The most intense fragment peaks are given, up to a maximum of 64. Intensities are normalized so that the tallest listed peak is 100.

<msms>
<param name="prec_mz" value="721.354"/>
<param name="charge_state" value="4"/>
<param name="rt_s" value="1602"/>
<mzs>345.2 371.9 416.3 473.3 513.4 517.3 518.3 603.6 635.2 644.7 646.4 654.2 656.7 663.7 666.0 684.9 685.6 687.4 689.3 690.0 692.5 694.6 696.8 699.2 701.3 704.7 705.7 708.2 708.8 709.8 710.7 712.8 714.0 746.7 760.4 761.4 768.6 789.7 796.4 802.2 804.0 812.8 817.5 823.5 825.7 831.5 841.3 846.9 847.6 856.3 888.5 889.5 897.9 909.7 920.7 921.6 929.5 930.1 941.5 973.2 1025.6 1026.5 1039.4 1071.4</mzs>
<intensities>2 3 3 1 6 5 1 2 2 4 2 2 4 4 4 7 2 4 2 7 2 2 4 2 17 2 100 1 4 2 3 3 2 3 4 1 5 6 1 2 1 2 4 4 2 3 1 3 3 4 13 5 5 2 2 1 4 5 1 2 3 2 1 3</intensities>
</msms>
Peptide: [+229.1629]-DSPGRPVPVATETSSM[+15.9949]HGANETPSGR
ID confidence: 99%
Theoretical neutral mass: 2881.3827 Da; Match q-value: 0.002; From protein: Transforming acidic coiled-coil-containing protein 3 (TACC3, Q9Y6A5); Position in protein: 569-594; Taxon: Homo sapiens; Measured neutral mass: 2881.387 Da
What each peak is: 345.2 -> b1, 517.3 -> y5, 518.3 -> y5 13C, 760.4 -> y7, 761.4 -> y7 13C, 831.5 -> y8, 888.5 -> y9, 889.5 -> y9 13C, 929.5 -> b16 2+, 973.2 -> y19 2+, 1025.6 -> y10, 1026.5 -> y10 13C

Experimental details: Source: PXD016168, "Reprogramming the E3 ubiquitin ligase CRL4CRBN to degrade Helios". The sample comes from Homo sapiens. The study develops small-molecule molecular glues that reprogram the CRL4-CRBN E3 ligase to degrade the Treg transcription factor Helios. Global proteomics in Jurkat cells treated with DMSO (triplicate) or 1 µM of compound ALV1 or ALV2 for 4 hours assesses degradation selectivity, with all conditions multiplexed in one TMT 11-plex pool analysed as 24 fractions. The sample: run type: fraction series; strain: Jurkat; material: cells; health: T-cell acute lymphoblastic leukemia cell line; time: 4 hours; tmt channels: vehicle (DMSO) x3, ALV1 1 µM, ALV2 1 µM; fraction: 12. Enzymatic digestion was performed using trypsin. Setup: Orbitrap Fusion Lumos, CID. The fragment scans are low resolution (about ±0.5 m/z).